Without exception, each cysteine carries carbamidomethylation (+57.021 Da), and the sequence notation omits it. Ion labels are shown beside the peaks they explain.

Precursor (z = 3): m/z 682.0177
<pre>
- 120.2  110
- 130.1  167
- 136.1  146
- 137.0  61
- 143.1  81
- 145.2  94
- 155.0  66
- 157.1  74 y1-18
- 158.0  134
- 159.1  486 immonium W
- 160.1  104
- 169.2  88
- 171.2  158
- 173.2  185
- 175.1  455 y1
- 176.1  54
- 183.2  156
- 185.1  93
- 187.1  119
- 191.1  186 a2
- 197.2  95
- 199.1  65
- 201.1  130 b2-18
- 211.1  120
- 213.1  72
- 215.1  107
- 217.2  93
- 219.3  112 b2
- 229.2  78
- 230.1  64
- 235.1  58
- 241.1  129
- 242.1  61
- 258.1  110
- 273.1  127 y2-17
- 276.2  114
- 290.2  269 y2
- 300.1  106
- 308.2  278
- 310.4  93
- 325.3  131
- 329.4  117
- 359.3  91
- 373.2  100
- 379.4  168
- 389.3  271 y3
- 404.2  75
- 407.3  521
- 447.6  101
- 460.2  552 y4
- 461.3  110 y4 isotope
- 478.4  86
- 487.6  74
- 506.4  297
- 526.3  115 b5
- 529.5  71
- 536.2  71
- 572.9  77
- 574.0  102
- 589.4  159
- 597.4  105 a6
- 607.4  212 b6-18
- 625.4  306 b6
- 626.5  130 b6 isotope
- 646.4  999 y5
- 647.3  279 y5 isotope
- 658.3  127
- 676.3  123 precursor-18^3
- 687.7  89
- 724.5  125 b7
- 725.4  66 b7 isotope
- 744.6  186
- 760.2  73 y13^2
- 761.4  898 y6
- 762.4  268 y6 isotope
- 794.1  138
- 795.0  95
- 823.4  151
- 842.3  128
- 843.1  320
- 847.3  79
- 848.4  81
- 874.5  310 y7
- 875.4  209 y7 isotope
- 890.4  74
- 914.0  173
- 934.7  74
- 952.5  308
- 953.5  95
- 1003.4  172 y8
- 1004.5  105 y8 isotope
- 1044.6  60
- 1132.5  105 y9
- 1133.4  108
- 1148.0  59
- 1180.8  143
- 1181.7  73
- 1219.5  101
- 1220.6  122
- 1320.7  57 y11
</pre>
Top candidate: FAPPLVVTSEEIDWAVDR
Chance of being right: 0.99
Modifications: none | Monoisotopic mass: 2043.0313 Da | Precursor mass error: -0.0 ppm | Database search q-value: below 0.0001 | Measured neutral mass: 2043.031 Da

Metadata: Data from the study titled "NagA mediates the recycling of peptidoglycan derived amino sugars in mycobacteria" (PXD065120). This sample is of Mycolicibacterium smegmatis origin. Peptides were produced with trypsin as the protease. MS/MS acquired on Orbitrap Fusion. Expect fragment mass errors of up to 0.5 m/z.